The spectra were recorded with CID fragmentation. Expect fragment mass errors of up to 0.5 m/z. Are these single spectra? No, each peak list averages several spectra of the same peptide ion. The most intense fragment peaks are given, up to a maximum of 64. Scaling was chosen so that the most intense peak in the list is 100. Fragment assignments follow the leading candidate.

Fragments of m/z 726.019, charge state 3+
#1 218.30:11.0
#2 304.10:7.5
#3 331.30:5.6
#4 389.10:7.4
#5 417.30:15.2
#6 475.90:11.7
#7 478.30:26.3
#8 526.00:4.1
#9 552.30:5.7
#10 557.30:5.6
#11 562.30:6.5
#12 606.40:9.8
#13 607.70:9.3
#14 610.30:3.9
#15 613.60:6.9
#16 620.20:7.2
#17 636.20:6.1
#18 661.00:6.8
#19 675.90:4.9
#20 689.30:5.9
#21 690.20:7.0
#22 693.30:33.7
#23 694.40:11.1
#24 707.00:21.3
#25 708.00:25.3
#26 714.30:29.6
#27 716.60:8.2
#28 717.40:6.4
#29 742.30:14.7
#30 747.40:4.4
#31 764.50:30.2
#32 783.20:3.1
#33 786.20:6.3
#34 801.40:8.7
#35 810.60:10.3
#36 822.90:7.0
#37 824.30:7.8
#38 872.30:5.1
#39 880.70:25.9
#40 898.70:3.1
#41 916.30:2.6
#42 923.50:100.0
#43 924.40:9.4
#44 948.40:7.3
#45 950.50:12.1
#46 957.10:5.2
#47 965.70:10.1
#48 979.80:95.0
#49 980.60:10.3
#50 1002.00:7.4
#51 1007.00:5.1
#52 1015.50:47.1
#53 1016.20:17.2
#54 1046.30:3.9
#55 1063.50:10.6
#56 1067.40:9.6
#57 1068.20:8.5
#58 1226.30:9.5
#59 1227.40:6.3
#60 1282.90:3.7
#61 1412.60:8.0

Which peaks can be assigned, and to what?
m/z 218.30: y2 +AK
m/z 331.30: y3 +I
m/z 478.30: y4 +F
m/z 606.40: y5 +Q
m/z 693.30: y6 +S
m/z 764.50: y7 +A
m/z 950.50: y8 +W
m/z 475.90: y8++
m/z 557.30: y9++ +Y
m/z 880.70: y15++
m/z 965.70: y17++ +GI
m/z 304.10: b3 +M[Oxidation]VG
m/z 417.30: b4 +I
m/z 714.30: b7 +PEA
m/z 801.40: b8 +S
m/z 948.40: b9 +F
m/z 1063.50: b10 +D
m/z 1226.30: b11 +Y
m/z 1412.60: b12 +W
m/z 707.00: b12++
m/z 742.30: b13++ +A
m/z 786.20: b14++ +S
m/z 923.50: b16++ +QF
m/z 979.80: b17++ +I
m/z 747.40: y7-NH3
m/z 822.90: y14-H2O++
m/z 1015.50: b18++ or y18++
m/z 694.40: y6 13C
m/z 1227.40: b11 13C

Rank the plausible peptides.
M[Oxidation]VGIPEASFDYWASQFIAK (0.99)